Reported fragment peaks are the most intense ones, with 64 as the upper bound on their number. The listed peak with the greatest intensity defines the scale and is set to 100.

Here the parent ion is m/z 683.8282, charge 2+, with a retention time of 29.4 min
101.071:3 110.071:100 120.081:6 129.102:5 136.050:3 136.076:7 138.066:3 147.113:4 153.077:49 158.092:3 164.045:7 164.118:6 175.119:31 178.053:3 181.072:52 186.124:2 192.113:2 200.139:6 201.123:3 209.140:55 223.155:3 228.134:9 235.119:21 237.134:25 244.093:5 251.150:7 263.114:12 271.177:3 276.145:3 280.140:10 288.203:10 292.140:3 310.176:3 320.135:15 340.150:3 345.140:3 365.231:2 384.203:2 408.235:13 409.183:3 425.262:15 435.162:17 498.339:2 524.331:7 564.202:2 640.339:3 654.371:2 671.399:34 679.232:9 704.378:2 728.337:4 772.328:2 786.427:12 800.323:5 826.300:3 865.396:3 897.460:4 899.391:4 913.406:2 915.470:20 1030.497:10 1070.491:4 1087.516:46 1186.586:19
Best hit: [Carbamyl]-HVGDEDFVHLR
Probability: 99%
Modifications: carbamylation on the N-terminus | Molecular formula: C59H87N19O19 | Theoretical neutral mass: 1365.6426 Da | Organism: Homo sapiens | Neutral mass: 1365.642 Da | Order not fixed by the main ion series: none
Matched peaks: 110.071 immonium H, 209.140 internal VH-CO, 181.072 b1, 153.077 a1, 1087.516 y9, 671.399 y5, 175.119 y1, 237.134 internal VH, 915.470 y7, 1186.586 y10, 425.262 y3, 408.235 y3-NH3, 786.427 y6, 1030.497 y8, 288.203 y2, 280.140 b2, 251.150 internal HL, 524.331 y4, 120.081 immonium F, 897.460 y7-H2O, 1070.491 y9-NH3, 158.092 y1-NH3, 271.177 y2-NH3, 223.155 internal HL-CO, 384.203 internal FVH, 654.371 y5-NH3

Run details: Biological source: Homo sapiens. The sample: clinical group: histologically normal; time: adult; material: monocytes; extract: basic reversed-phase peptide fractionation; method: basic reversed-phase fractionation, LTQ Orbitrap Velos; fraction: 21. The fragmentation method was HCD.